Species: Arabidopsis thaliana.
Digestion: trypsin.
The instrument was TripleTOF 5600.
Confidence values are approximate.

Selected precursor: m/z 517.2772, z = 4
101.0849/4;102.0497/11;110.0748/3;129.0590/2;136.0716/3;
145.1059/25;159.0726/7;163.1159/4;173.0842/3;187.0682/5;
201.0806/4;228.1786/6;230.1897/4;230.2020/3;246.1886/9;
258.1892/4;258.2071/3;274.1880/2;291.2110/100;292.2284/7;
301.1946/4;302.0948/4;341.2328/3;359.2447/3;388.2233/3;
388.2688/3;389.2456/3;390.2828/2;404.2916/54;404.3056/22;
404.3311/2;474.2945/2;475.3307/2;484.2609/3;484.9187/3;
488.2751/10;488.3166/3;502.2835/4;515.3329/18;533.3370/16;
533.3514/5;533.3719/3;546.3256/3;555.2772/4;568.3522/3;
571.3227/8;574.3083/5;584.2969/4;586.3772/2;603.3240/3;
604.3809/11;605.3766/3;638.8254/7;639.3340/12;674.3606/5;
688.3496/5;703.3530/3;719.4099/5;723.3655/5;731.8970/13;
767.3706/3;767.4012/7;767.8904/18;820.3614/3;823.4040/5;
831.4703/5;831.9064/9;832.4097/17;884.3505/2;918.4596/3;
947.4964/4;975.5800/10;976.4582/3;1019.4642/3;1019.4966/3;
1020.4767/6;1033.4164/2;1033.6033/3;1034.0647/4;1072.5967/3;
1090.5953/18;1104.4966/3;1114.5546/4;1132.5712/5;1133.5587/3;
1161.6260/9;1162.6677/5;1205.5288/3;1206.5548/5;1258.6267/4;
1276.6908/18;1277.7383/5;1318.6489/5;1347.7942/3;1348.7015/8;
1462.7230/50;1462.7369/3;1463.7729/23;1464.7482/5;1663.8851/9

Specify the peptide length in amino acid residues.
Number of residues: 15.

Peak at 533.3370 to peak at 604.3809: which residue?
Observed 71.0439, residue mass 71.0371, matched to alanine (A).

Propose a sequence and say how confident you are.
[iTRAQ4plex]-LTETNK[iTRAQ4plex]DADADAEIK[iTRAQ4plex]
Est. probability: 99%
Other candidates: nothing close

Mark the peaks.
{"a1": 230.20, "b1": 258.19, "y1-NH3": 274.19, "y1": 291.21, "internal DAD": 302.09, "b2-H2O": 341.23, "b2": 359.24, "y2": 404.31, "b3": 488.28, "y3-H2O": 515.33, "y3": 533.34, "b4-H2O": 571.32, "y4-H2O": 586.38, "internal TNK[iTRAQ4plex]D": 603.32, "y4": 604.38, "b9++": 638.83, "b10++": 674.36, "y5": 719.41, "b11-NH3++": 723.37, "b12++": 767.37, "b13-NH3++": 823.40, "b13++": 831.91, "b13++ iso1": 832.41, "b6": 975.58, "b7-H2O": 1072.60, "b7": 1090.60, "b8": 1161.63, "b9-H2O": 1258.63, "b11": 1462.72}